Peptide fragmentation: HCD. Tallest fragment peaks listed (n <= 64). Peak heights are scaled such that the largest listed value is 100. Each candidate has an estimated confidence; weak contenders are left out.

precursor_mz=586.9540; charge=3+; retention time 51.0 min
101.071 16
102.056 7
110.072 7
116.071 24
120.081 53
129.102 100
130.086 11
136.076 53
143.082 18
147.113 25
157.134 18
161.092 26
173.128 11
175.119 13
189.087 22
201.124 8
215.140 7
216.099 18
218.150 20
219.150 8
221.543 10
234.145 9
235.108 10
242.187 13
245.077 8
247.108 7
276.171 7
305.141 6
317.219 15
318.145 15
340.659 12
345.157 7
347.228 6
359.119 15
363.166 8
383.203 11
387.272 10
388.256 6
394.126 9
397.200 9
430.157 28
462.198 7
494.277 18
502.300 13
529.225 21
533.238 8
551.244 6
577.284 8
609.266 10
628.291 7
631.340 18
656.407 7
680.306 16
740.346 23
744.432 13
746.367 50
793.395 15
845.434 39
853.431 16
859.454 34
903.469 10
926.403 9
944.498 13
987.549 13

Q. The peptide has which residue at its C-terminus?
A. Lysine [K].

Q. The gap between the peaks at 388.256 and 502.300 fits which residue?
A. The separation is 114.044, consistent with asparagine (N) at residue mass 114.043.

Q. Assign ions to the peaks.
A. 129.102 [y1-18] | 120.081 [Imm-F] | 136.076 [Imm-Y] | 746.367 [y7] | 845.434 [y8] | 430.157 [internal DENA] | 161.092 [a2] | 147.113 [y1] | 189.087 [b2] | 218.150 [y2] | 631.340 [y6] | 101.071 [Imm-Q] | 359.119 [internal DEN] | 318.145 [b3-18] | 317.219 [y3] | 944.498 [y9] | 502.300 [y5] | 130.086 [y1-17] | 201.124 [y2-17] | 363.166 [internal FSQ] | 533.238 [b5-18] | 102.056 [Imm-E] | 345.157 [internal FSQ-18] | 551.244 [b5] | 388.256 [y4]

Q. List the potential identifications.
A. STFSQYTVVDENAVAK
Reliability: 99%

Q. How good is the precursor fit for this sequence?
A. The error is -4.0 ppm, given a calculated m/z of 586.9563.